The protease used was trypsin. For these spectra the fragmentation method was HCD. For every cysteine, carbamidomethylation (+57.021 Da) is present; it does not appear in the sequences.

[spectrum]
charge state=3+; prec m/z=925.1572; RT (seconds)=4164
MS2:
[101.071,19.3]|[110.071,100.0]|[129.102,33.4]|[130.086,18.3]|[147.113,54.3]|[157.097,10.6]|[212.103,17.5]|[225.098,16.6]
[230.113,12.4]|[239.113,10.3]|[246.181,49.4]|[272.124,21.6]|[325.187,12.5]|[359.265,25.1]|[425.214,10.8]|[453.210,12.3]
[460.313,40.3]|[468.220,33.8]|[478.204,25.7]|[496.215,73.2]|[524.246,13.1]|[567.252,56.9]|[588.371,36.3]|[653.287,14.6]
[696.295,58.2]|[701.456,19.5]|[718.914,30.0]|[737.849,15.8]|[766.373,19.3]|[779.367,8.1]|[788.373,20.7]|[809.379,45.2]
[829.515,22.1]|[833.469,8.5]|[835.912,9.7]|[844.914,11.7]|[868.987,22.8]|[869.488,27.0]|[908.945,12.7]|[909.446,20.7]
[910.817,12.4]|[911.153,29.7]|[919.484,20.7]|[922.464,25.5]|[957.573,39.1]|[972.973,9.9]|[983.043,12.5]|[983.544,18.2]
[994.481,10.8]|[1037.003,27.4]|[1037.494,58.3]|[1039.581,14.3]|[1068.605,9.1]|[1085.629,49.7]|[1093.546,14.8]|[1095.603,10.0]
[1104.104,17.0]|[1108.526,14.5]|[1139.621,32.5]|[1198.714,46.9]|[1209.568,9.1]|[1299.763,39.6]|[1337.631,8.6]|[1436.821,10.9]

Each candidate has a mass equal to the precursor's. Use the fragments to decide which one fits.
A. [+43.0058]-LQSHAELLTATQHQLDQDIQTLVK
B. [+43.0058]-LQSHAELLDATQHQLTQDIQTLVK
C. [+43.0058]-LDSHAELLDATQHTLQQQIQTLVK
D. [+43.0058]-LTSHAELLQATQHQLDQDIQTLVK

C - [+43.0058]-LDSHAELLDATQHTLQQQIQTLVK. Matched b and y ion counts: 9 for A, 9 for B, 37 for C and 9 for D.

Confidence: 99%
Peak assignments: 101.07: imm(Q) | 110.07: imm(H) | 129.10: a(1) | 130.09: y(1)-NH3 | 147.11: y(1) | 157.10: b(1) | 212.10: int TQ-H2O | 225.10: int SH | 230.11: int TQ | 239.11: int HT | 246.18: y(2) | 272.12: b(2) | 359.27: y(3) | 460.31: y(4) | 468.22: a(4) | 478.20: b(4)-H2O | 496.22: b(4) | 567.25: b(5) | 588.37: y(5) | 696.30: b(6) | 701.46: y(6) | 718.91: y(12)²⁺ | 737.85: b(13)²⁺ | 779.37: b(14)-H2O²⁺ | 788.37: b(14)²⁺ | 809.38: b(7) | 829.52: y(7) | 833.47: y(14)²⁺ | 835.91: b(15)-H2O²⁺ | 844.91: b(15)²⁺ | 868.99: y(15)²⁺ | 869.49: y(15)²⁺+i | 908.95: b(16)²⁺ | 909.45: b(16)²⁺+i | 919.48: prec-NH3³⁺ | 922.46: b(8) | 957.57: y(8) | 972.97: b(17)²⁺ | 983.04: y(17)²⁺ | 983.54: y(17)²⁺+i | 1037.00: b(18)²⁺ | 1037.49: b(9) | 1039.58: y(18)²⁺ | 1068.61: y(9)-NH3 | 1085.63: y(9) | 1093.55: b(19)²⁺ | 1104.10: y(19)²⁺ | 1108.53: b(10) | 1139.62: y(20)²⁺ | 1198.71: y(10) | 1209.57: b(11) | 1299.76: y(11) | 1337.63: b(12) | 1436.82: y(12)